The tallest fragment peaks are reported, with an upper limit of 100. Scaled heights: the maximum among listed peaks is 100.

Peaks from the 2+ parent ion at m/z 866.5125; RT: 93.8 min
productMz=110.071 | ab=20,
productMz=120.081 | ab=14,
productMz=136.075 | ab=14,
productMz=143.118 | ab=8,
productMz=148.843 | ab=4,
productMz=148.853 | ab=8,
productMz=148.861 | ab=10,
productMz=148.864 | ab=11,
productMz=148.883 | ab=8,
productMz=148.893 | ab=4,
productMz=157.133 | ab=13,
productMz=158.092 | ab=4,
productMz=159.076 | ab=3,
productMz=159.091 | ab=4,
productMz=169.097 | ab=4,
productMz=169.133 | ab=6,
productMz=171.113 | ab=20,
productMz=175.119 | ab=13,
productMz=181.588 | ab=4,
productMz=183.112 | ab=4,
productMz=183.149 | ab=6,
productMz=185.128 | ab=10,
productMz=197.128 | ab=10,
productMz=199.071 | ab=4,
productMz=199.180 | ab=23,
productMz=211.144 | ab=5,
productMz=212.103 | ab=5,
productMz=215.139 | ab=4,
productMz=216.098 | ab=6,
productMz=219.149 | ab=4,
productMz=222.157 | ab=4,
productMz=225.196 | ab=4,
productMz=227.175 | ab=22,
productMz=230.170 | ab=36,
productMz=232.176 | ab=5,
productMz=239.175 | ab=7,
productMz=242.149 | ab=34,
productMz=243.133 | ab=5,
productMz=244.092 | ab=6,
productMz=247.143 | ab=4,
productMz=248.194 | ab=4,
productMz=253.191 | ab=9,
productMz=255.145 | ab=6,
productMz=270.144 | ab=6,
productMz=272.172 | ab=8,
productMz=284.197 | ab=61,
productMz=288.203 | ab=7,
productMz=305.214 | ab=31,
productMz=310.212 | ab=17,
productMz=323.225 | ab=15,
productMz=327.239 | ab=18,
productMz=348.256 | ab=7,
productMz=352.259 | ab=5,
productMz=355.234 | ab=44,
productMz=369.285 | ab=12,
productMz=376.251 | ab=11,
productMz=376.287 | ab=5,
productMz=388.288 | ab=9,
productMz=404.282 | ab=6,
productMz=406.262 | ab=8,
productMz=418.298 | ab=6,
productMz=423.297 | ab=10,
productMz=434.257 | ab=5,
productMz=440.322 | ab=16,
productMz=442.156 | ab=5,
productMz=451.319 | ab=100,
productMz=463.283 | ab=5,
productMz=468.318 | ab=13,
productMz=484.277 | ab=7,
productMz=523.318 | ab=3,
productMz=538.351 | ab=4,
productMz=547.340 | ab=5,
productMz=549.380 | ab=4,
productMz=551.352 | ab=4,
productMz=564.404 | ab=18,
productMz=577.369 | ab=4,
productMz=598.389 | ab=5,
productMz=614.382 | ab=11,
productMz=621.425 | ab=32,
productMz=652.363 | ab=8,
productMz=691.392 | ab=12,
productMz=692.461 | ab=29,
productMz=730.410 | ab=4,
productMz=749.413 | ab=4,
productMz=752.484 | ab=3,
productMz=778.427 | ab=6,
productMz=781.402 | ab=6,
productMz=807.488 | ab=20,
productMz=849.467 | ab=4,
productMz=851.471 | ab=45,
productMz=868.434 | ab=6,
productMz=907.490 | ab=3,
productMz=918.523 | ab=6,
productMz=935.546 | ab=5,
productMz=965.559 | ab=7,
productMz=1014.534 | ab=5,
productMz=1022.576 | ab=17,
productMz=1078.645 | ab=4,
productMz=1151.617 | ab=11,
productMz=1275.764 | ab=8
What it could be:
* ILGLAIESQDAGIK[TMTpro] (confidence 98%)
PTMs: a TMTpro tag on K14
Molecular formula: C71[13C]7H135N17[15N]2O24
Calculated monoisotopic mass: 1731.0103 Da
Precursor mass error: +0.1 ppm
Intensity explained: 43%
Bonds covered: 11 of 13
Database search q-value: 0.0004
Ion assignments:
199.18  a2
227.18  b2
242.15  internal GLA
244.09  internal DAG
284.20  b3
305.21  cleaved tag
355.23  internal LGLA
440.32  a5
451.32  y1
468.32  b5
564.40  y2
621.43  y3
692.46  y4
807.49  y5
918.52  y6-17
935.55  y6
1022.58  y7
1151.62  y8

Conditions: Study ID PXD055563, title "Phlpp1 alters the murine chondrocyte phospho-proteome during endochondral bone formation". The specimen is from Mus musculus. Sample conditions: material: chondrocytes; extract: total protein (unenriched); fraction: 06. Proteins were digested with trypsin. Instrument for these spectra: Orbitrap Fusion Lumos.